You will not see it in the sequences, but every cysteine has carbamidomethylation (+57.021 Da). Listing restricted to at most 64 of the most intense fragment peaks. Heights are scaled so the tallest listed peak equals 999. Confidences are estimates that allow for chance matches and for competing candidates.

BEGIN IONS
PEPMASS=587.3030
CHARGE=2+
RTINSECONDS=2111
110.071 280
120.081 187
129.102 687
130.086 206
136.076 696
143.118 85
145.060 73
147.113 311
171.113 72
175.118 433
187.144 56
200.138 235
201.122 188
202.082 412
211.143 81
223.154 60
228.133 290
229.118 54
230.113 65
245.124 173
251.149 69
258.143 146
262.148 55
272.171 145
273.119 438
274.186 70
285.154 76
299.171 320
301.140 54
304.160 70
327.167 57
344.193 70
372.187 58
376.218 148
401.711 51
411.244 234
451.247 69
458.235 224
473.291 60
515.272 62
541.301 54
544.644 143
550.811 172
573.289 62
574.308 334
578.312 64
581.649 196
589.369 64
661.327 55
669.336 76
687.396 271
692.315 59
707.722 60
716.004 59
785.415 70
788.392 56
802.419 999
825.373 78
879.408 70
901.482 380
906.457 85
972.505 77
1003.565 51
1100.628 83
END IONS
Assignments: [(175.118, "y1+ +R"), (274.186, "y2+ +V"), (411.244, "y3+ +H"), (574.308, "y4+ +Y"), (687.396, "y5+ +L"), (802.419, "y6+ +N(+0.98)"), (401.711, "y6++"), (901.482, "y7+ +V"), (451.247, "y7++"), (515.272, "y9++ +GA"), (145.060, "b2+ +SG"), (202.082, "b3+ +G"), (273.119, "b4+ +A"), (372.187, "b5+ +V"), (245.124, "a4+"), (344.193, "a5+"), (143.118, "internal AV-CO"), (171.113, "internal AV"), (201.122, "internal N(+0.98)L-CO"), (228.133, "internal GAV"), (229.118, "internal N(+0.98)L"), (285.154, "internal GGAV"), (110.071, "immonium H"), (136.076, "immonium Y")]
First choice: SGGAVN(+0.98)LYHVR
Confidence in the match: high
Chemical formula: C51H80N16O16 | Calculated monoisotopic mass: 1172.5938 Da | Cleavages seen: 9 of 10 | Taxon: Homo sapiens | Precursor neutral mass: 1172.591 Da | Order taken from the database: S1-G2

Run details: The sample was taken from Homo sapiens. Fragmentation: HCD.